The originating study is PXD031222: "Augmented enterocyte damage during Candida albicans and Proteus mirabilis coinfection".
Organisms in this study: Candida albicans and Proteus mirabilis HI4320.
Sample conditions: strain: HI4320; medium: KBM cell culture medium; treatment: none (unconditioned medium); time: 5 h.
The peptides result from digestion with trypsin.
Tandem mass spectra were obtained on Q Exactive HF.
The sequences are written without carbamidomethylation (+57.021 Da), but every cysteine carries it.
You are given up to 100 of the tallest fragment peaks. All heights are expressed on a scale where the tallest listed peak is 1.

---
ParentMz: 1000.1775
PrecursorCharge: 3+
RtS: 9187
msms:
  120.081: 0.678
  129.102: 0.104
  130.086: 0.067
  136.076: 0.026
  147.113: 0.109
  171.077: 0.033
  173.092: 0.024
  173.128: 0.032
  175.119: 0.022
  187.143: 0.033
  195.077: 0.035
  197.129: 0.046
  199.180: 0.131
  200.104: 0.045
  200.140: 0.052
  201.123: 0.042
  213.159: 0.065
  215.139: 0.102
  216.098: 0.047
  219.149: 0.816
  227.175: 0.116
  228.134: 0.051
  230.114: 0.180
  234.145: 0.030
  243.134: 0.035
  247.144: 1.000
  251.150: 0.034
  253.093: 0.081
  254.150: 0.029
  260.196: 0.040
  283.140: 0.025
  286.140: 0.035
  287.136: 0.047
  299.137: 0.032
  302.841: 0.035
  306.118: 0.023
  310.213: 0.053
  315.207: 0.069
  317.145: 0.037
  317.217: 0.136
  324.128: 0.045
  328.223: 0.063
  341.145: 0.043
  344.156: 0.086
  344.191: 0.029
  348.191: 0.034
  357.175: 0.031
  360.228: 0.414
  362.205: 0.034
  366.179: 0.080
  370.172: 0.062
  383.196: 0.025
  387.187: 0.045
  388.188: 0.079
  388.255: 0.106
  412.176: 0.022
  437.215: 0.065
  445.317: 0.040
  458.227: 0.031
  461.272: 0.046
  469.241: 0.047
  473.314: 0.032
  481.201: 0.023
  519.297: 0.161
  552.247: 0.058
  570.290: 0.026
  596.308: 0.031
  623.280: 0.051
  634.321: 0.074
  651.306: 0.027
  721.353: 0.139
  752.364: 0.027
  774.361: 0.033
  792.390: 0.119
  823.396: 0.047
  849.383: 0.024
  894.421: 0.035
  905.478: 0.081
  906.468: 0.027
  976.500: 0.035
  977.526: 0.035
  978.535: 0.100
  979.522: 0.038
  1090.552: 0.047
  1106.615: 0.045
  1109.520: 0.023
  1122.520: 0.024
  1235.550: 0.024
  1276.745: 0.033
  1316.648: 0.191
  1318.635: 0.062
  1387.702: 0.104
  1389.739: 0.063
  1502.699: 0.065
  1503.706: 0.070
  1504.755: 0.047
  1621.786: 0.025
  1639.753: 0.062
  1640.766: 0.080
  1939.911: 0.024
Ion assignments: Imm-F = 120.081, y1-H2O = 129.102, y1-NH3 = 130.086, y1 = 147.113, int AT = 173.092, int TV-CO = 173.128, int LT-CO = 187.143, int LT-H2O = 197.129, int LL-CO = 199.180, int QA = 200.104, int TV = 201.123, int VL = 213.159, int LT = 215.139, int SQ = 216.098, a2 = 219.149, int LL = 227.175, b2 = 247.144, int IH = 251.150, int HD = 253.093, y2 = 260.196, int VAD = 286.140, int SQA = 287.136, int TSQ-H2O = 299.137, int LLT-H2O = 310.213, int TSQ = 317.145, y3 = 317.217, int HDA = 324.128, int LLT = 328.223, int PEN = 341.145, b3 = 360.228, int DIH = 366.179, int TVAD = 387.187, y8-NH3++ = 388.188, y4 = 388.255, int ADIH = 437.215, a4 = 445.317, b4 = 473.314, int DIHD = 481.201, y5 = 519.297, y6 = 634.321, y7 = 721.353, y8 = 792.390, y9 = 905.478, y10 = 976.500, y11 = 1090.552, y13 = 1316.648, y14 = 1387.702, y15 = 1502.699, y15 isotope = 1503.706, y16-H2O = 1621.786, y16 = 1639.753, y16 isotope = 1640.766
Proposed peptide: FVLLTSQATVADIHDAPENALASDMAGLK (very high, 99%)
Modified residues: none
Residues the ladder does not order: F1-V2, T5-I13, P17-E18
Another precursor seems to contribute: TQNIELTAQYDFADLGIKPSLGYVQSK/3 at m/z 1000.52, with b2 = 230.114, y2 = 234.145, b3 = 344.156, y3 = 362.205, y4 = 461.272, y10 = 1106.615